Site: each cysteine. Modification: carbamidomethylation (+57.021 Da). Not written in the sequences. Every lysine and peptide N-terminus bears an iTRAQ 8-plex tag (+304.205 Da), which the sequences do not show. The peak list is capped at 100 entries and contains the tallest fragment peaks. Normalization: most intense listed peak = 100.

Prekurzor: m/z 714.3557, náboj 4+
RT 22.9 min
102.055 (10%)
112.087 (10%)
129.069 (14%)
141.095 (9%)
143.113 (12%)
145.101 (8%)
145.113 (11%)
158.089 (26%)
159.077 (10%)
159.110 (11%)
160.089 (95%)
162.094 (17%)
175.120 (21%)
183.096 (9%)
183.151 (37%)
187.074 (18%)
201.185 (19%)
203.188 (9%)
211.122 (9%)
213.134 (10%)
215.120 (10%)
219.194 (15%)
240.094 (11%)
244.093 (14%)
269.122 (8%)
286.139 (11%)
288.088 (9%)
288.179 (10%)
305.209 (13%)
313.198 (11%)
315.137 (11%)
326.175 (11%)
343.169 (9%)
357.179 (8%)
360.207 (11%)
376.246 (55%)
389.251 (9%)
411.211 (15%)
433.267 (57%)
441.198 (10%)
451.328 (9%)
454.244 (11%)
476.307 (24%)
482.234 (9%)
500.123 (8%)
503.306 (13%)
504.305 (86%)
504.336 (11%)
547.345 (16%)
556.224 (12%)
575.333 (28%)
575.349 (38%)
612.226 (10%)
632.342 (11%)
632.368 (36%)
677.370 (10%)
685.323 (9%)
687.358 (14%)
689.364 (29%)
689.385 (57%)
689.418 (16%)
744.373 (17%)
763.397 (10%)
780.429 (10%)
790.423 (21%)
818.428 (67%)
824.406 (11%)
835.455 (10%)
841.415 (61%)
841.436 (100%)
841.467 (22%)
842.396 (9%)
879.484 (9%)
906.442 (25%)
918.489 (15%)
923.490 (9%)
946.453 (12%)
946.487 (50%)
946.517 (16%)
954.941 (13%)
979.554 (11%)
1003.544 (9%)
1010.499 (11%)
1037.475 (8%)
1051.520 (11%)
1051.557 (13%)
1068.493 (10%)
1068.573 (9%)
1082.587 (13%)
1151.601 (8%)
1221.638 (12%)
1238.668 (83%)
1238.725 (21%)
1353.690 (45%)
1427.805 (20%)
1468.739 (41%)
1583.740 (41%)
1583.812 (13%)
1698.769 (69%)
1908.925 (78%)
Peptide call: AGAAGGEQPLDDDDGLARPGGGAAAAGGR
Confidence: 0.99
Theoretical neutral mass: 2853.3908 Da
Bonds covered: 19 of 28
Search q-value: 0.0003
Neutral mass: 2853.394 Da
Fragment assignments: y_1 175.120, y_9 687.358, y_10 744.373, y_11 841.436, y_13 1068.573, y_15 1238.668, y_16 1353.690, y_17 1468.739, y_18 1583.740, y_19 1698.769, y_20(2+) 906.442, y_21 1908.925, b_1 376.246, b_2 433.267, b_3 504.305, b_4 575.349, b_5 632.368, b_6 689.385, b_7 818.428, b_8 946.487, y_4-17 343.169, y_11-17 824.406, y_13-17 1051.557, y_15-17 1221.638, y_21-17(2+) 946.453, a_3 476.307, a_4 547.345, a_8 918.489, internal-GGE 244.093, internal-PGGG 269.122, internal-DGL 286.139, internal-DGLA 357.179, internal-PLDD 441.198, internal-PLDDD 556.224, immonium E 102.055, immonium R-17 112.087

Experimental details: Material from Mus musculus was analysed. The sample: material: cultured fibroblast cells; time: 24 h treatment; medium: DMEM with 10% fetal bovine serum; mixed in run: normal NIH-3T3 and Ras-transformed NIH-3T3 cells treated with vehicle (DMSO), geldanamycin, PU-H71 or pochoxime A. Proteins were subjected to digestion with trypsin. Source instrument: TripleTOF 5600.